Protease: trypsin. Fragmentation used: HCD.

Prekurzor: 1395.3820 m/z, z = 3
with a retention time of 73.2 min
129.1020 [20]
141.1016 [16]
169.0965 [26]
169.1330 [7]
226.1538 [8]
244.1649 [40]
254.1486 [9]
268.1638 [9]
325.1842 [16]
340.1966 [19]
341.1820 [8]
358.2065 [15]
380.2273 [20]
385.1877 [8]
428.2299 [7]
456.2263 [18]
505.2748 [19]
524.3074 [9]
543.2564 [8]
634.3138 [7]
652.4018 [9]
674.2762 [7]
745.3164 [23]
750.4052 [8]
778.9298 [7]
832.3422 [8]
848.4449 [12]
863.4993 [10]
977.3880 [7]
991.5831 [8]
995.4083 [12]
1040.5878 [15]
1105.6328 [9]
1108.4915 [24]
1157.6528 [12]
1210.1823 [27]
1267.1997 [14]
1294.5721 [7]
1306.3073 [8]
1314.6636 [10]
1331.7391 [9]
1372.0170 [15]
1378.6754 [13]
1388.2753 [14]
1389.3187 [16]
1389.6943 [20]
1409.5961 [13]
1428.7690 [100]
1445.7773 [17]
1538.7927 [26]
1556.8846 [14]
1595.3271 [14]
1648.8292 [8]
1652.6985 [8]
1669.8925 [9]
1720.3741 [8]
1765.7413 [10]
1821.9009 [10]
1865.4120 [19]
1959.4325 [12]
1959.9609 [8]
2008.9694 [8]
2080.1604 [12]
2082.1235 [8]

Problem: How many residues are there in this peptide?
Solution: Number of residues: 38.

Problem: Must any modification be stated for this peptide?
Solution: No, nothing to report.

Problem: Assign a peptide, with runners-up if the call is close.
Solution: APVGMSSDSYIWDLENPNKPELALKPSSPLVTLEFNPK 99%

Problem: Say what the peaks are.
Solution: y1-H2O 129.10 | a2 141.10 | b2 169.10 | y2-H2O 226.15 | y2 244.16 | internal PVG 254.15 | b3 268.16 | b4 325.18 | y3-H2O 340.20 | y3-NH3 341.18 | y3 358.21 | internal PVGM 385.19 | a5 428.23 | b5 456.23 | y4 505.27 | internal PELAL 524.31 | b6 543.26 | y5 634.31 | internal PELALK 652.40 | b8 745.32 | y14²⁺ 778.93 | b9 832.34 | y7 848.44 | b10-H2O 977.39 | b10 995.41 | y19²⁺ 1040.59 | b11 1108.49 | y10 1157.65 | y22²⁺ 1210.18 | y23²⁺ 1267.20 | b12 1294.57 | b25²⁺ 1378.68 | y25²⁺ 1388.28 | p-NH3³⁺ 1389.69 | b13 1409.60 | y13 1428.77 | y26²⁺ 1445.78 | y19 2080.16